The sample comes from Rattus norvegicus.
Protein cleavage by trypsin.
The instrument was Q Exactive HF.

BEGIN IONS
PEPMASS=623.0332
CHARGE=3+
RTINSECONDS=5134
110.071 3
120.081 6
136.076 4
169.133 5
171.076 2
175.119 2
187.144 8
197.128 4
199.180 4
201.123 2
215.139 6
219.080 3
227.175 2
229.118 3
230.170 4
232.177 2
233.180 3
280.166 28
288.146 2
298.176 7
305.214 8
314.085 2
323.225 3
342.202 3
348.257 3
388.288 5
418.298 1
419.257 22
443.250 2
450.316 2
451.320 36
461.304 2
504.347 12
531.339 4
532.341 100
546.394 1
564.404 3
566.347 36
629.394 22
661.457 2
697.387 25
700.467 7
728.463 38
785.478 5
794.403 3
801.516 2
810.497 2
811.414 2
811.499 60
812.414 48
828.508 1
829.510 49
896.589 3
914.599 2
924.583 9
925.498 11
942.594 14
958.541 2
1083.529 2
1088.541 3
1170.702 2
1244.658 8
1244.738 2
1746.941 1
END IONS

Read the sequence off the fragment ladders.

The neutral mass calculated from the precursor m/z 623.0332 and charge 3+ is 1866.078 Da.

Stepping through the y ions from the C-terminus, beginning from water plus a proton (19.018):
y1 451.320: +432.302 = K(+304.21)
y2 566.347: +115.027 = D
y3 697.387: +131.040 = M
y4 812.414: +115.027 = D
y5 925.498: +113.084 = L/I
Spacing between the final y ion and MH+: 941.59 = a stretch that the mass alone does not identify

b ions read from the N-terminal end; the starting point is a proton (1.007):
b1 419.257: +418.250 = N with the terminal +304.21
b2 532.341: +113.084 = L/I
b3 629.394: +97.053 = P
b4 728.463: +99.069 = V
b5 829.510: +101.047 = T
b6 942.594: +113.084 = L/I
b8 1170.702: +228.108 = possibly D + L/I, or E + V, or M + P
From the last b ion up to MH+ less water: 678.37 = a stretch that the mass alone does not identify

Match: (+304.21)-NIPVTLIDMDK(+304.21), calculated mass 1866.078 Da. Caveat: nothing in these steps tells L from I.

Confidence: very strong
Assignments:
451.320,y1
566.347,y2
697.387,y3
812.414,y4
925.498,y5
419.257,b1
532.341,b2
629.394,b3
728.463,b4
829.510,b5
942.594,b6
1170.702,b8
794.403,y4-H2O
811.499,b5-H2O
924.583,b6-H2O
504.347,a2
700.467,a4
801.516,a5
914.599,a6
169.133,int. PV-CO
187.144,int. TL-CO
197.128,int. PV
199.180,int. LI-CO
201.123,int. VT
215.139,int. TL
227.175,int. LI
229.118,int. ID
280.166,int. PVT-H2O
298.176,int. PVT
342.202,int. LID
443.250,int. TLID
305.214,intact tag